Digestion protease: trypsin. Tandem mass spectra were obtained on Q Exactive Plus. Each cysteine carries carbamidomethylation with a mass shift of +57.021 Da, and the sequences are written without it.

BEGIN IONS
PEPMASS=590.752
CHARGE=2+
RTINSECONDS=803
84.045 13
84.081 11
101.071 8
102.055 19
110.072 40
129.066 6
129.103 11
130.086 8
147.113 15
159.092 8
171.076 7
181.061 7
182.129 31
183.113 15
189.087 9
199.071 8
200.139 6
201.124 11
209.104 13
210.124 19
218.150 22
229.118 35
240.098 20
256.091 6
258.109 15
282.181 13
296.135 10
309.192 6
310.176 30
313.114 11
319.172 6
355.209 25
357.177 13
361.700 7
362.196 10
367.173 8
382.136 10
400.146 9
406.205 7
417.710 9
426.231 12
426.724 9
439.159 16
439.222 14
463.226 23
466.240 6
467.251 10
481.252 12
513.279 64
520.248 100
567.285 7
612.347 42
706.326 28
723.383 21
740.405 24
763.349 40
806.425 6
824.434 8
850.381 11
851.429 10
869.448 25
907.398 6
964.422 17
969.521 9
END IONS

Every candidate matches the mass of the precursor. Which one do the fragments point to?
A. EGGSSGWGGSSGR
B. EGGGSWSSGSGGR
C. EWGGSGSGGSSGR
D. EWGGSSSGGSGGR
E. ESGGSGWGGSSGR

The peptide is ESGGSGWGGSSGR (E). Matching b and y ions: 7 for A, 1 for B, 4 for C, 0 for D and 9 for E.

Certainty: 0.99
Matched peaks: 84.045: Imm-E-H2O; 102.055: a1; 159.092: Imm-W; 189.087: a2; 199.071: b2-H2O; 256.091: b3-H2O; 313.114: b4-H2O; 319.172: y3; 400.146: b5-H2O; 406.205: y4; 463.226: y5; 520.248: y6; 706.326: y7; 763.349: y8; 850.381: y9; 907.398: y10; 964.422: y11